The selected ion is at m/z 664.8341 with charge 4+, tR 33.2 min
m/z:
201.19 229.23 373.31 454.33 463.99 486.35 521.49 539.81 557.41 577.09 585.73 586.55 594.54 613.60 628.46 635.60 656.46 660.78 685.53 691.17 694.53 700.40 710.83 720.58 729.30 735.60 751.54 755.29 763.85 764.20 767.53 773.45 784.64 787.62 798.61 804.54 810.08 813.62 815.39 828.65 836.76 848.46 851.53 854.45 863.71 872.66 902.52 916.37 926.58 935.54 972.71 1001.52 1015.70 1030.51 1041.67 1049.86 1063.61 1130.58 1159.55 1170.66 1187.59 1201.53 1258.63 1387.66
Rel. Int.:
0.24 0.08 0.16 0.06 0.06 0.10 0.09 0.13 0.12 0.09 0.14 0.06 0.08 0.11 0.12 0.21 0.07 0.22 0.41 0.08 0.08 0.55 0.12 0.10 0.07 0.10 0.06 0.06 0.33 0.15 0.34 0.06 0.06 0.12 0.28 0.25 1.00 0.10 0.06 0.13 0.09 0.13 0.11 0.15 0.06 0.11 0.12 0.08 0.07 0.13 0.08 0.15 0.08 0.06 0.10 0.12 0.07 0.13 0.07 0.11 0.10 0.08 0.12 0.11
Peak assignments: no assignments
Assignment: none found

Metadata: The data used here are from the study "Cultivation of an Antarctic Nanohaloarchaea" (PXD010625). Sample conditions: run type: fraction series; organism: Candidatus Nanohaloarchaeum antarcticus with Halorubrum lacusprofundi (enrichment co-culture); material: cells (whole cell protein extract); extract: SDS-PAGE gel slice, in-gel trypsin digest; fraction: gel slice 52-95 kDa. Protein digestion was performed with trypsin. MS used: Orbitrap Fusion Lumos. MS2 resolution: low (0.5 m/z tolerance).